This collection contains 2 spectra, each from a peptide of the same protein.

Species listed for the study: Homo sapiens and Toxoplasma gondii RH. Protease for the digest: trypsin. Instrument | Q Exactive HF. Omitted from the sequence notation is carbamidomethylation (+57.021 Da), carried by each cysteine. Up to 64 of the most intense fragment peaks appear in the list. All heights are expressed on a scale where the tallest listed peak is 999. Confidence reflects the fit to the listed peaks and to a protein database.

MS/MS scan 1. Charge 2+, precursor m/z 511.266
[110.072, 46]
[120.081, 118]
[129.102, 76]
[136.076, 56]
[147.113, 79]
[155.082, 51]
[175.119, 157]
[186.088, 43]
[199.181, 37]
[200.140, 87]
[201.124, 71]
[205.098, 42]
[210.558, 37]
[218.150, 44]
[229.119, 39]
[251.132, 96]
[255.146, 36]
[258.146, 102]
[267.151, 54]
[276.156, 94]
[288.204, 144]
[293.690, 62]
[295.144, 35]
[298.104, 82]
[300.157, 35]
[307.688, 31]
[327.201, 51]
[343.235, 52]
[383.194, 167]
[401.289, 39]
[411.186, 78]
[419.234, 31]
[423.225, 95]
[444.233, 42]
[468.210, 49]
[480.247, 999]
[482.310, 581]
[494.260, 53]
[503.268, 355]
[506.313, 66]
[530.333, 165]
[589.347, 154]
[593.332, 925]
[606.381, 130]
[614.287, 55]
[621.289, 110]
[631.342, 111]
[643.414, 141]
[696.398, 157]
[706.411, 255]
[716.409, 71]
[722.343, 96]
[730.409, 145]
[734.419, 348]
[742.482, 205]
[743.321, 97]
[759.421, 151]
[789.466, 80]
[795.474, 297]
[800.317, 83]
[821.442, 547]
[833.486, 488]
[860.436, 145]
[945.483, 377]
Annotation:
- 480.247: y(4)
- 593.332: y(5)
- 821.442: y(7)
- 706.411: y(6)
- 120.081: immonium F
- 258.146: y(2)-H2O
- 423.225: y(3)
- 276.156: y(2)
- 298.104: b(3)-H2O
- 147.113: y(1)
- 411.186: b(4)-H2O
- 129.102: y(1)-H2O
- 300.157: int. ADL
Putative IDs:
1) EADLLGFEK 0.99

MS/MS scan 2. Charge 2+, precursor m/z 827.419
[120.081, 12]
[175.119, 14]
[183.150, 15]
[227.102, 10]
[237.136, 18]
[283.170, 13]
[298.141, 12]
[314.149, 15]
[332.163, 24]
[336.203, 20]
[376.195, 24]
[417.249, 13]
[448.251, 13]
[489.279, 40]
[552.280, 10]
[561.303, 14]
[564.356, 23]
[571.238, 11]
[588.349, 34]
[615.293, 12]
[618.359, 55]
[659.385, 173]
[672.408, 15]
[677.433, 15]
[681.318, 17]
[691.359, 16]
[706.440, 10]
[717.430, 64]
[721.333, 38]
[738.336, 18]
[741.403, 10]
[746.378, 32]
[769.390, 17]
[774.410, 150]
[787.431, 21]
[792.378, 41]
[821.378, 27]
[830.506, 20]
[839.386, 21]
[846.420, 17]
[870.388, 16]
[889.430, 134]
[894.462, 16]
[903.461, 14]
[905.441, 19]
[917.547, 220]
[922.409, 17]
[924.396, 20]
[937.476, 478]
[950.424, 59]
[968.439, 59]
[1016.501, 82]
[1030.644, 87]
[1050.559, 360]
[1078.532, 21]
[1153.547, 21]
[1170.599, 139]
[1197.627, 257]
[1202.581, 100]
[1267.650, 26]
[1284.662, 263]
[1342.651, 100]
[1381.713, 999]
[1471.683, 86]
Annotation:
- 1381.713: y(13)
- 937.476: y(9)
- 1050.559: y(10)
- 1284.662: y(12)
- 1197.627: y(11)
- 659.385: y(7)
- 774.410: y(8)
- 489.279: y(5)
- 588.349: y(6)
- 746.378: y(14)-H2O^2
- 376.195: y(4)
- 332.163: int. PSF
- 691.359: y(13)^2
- 314.149: int. PSF-H2O
- 175.119: y(1)
- 120.081: immonium F
Putative IDs:
1) GSQPSFLYDAVLGGSR 0.99

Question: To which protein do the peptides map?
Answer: AMP-binding enzyme domain-containing protein (BN1205_094230, B6KA83, Toxoplasma gondii).

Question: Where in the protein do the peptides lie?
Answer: GSQPSFLYDAVLGGSR (511-526), EADLLGFEK (780-788).

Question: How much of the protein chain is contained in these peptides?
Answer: Sequence coverage: 25/866 residues, 3%.